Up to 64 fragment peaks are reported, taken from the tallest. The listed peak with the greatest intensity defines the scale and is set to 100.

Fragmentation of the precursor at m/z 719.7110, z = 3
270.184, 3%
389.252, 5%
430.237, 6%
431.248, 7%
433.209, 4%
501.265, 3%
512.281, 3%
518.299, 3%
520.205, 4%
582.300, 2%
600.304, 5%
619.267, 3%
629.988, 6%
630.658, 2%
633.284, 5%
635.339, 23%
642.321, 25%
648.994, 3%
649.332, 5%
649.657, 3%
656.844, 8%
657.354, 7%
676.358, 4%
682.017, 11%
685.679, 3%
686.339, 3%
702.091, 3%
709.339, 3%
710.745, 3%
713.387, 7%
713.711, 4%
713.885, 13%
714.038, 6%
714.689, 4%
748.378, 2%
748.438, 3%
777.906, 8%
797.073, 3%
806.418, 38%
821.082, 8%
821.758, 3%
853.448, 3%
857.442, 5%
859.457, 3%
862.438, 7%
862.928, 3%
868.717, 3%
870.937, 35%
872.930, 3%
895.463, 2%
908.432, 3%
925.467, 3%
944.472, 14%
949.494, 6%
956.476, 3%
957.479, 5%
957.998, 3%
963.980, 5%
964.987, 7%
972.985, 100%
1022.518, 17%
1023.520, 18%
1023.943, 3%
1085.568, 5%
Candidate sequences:
- IVGFEGEILNDISKPDGTPR (0.99)
PTMs: none
Mass error: -0.1 ppm
Cleavages seen: 13 of 19
Observed mass: 2156.111 Da
Ion assignments:
972.985  y18^2
806.418  y15^2
870.937  y16^2
642.321  y6
1022.518  y19^2
944.472  y17^2
682.017  y19^3
777.906  y14^2
656.844  y12^2
713.387  y13^2
629.988  y17^3
714.038  prec-NH3^3
430.237  y4
649.332  y18^3 iso1
857.442  y8
963.980  y18-H2O^2
1085.568  y10
600.304  y11^2
433.209  int. VGFE
713.711  prec-H2O^3
270.184  b3
648.994  y18^3

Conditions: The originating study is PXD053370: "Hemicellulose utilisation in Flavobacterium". This sample is of Flavobacterium sp. F52 origin. Sample details: strain: DSM2064 (UW101); material: whole cells; medium: minimal A medium with xyloglucan. Enzyme: trypsin. Instrument of acquisition: Orbitrap Fusion.